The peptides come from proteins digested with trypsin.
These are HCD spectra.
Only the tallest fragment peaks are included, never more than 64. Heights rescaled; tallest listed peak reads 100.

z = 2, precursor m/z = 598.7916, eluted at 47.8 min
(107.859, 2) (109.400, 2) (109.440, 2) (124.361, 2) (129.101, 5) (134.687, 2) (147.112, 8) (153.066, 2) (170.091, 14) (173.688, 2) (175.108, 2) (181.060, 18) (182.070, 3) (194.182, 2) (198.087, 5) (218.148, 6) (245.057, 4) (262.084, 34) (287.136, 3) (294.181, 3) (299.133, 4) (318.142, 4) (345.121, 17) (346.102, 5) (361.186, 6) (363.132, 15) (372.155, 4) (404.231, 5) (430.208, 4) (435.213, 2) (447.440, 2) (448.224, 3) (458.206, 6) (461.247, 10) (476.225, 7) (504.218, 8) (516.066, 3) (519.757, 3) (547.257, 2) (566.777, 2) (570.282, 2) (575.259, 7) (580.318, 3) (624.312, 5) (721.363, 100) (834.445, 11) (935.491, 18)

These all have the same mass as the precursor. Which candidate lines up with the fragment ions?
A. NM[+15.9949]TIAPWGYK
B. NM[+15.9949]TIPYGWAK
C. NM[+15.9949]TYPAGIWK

B, sequence NM[+15.9949]TIPYGWAK. b and y ions matched to peaks: 9 for A, 11 for B and 5 for C.

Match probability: 0.99
Fragment annotation: 129.101 y1-H2O; 147.112 y1; 198.087 b2-CH4SO; 218.148 y2; 245.057 b2-NH3; 262.084 b2; 299.133 b3-CH4SO; 318.142 int PYG; 345.121 b3-H2O; 346.102 b3-NH3; 361.186 y6++; 363.132 b3; 404.231 y3; 458.206 b4-H2O; 461.247 y4; 504.218 int PYGW; 575.259 int PYGWA; 624.312 y5; 721.363 y6; 834.445 y7; 935.491 y8